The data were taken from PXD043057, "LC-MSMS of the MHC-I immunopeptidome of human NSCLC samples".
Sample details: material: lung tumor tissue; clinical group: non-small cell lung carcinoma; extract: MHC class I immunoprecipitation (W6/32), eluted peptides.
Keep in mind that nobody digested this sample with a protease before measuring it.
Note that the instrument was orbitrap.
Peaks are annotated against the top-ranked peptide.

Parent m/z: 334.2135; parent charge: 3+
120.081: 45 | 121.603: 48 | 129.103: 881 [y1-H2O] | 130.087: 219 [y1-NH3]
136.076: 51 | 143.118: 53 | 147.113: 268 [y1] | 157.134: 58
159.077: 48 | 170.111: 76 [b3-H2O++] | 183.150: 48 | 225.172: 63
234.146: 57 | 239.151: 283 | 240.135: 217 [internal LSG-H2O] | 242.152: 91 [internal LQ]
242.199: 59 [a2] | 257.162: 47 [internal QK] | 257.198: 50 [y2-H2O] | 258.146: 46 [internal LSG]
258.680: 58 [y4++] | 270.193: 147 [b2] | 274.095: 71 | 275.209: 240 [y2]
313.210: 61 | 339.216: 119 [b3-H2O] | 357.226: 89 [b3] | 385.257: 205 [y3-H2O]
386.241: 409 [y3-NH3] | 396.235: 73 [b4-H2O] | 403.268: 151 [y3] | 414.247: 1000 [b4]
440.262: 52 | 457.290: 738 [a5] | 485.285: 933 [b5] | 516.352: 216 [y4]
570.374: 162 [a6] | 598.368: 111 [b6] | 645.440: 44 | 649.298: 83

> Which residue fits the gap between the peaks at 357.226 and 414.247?
The match is glycine (G): gap 57.021, residue mass 57.021.

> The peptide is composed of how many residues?
Length: 9 residues.

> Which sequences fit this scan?
1. RLSGALQKK (confidence 99%)